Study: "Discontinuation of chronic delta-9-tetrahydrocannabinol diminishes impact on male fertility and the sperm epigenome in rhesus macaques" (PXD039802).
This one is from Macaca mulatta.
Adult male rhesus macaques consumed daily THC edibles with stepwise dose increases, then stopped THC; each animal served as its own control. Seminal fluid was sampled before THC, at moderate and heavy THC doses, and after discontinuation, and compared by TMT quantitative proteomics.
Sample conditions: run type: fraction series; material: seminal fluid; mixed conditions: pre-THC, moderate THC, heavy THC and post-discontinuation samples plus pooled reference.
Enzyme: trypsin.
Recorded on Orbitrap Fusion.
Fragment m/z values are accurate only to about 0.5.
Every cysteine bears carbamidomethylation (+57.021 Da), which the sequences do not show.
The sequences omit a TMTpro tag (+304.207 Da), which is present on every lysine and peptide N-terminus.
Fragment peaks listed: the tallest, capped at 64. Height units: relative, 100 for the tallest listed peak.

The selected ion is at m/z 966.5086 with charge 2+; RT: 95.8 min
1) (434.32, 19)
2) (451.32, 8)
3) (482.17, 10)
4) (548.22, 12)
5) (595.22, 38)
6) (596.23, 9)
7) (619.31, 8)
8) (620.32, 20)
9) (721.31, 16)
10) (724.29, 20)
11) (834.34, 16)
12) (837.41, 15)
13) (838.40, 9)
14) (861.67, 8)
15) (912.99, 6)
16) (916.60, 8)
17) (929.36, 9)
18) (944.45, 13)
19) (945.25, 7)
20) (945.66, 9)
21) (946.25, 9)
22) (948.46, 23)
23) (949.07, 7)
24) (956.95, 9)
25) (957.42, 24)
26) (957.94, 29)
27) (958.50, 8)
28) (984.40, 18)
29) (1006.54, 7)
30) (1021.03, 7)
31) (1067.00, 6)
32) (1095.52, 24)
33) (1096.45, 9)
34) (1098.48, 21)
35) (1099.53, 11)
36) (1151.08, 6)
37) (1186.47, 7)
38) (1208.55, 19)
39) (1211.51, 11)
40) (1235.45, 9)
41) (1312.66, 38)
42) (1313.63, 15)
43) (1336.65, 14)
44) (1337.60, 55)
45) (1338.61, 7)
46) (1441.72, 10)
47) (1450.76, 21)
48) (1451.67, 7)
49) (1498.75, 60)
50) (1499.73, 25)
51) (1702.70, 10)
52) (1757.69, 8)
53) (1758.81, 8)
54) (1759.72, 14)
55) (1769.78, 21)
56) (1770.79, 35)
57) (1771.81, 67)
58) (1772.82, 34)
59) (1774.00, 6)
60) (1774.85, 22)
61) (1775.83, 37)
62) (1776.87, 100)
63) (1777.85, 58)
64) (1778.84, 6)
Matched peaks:
- b1, 434.32
- y4, 482.17
- y5, 595.22
- y5 iso1, 596.23
- b3, 620.32
- b4, 721.31
- y6, 724.29
- b5, 834.34
- y7, 837.41
- y7 iso1, 838.40
- b6, 948.46
- precursor-H2O++, 957.42
- y8, 984.40
- b7, 1095.52
- b7 iso1, 1096.45
- y9, 1098.48
- y9 iso1, 1099.53
- b8, 1208.55
- y10, 1211.51
- y11, 1312.66
- y11 iso1, 1313.63
- b9, 1337.60
- b9 iso1, 1338.61
- y12, 1441.72
- b10, 1450.76
- b10 iso1, 1451.67
- y13, 1498.75
- y13 iso1, 1499.73
- b13, 1757.69
- b13 iso1, 1758.81
Best hit: Q[+0.9840]GETLNFLEIGYSR
Assignment confidence: almost certain
Modifications: deamidation on Q1 | Error: +3.4 ppm | Backbone bonds with an ion: 11 of 13 | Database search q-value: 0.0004 | Source protein: Extracellular matrix protein 1 (ECM1, A0A5K1UPK1) | Protein positions: 233-246 | Species: Macaca mulatta | Observed mass: 1931.003 Da | Order taken from the database: G11-S13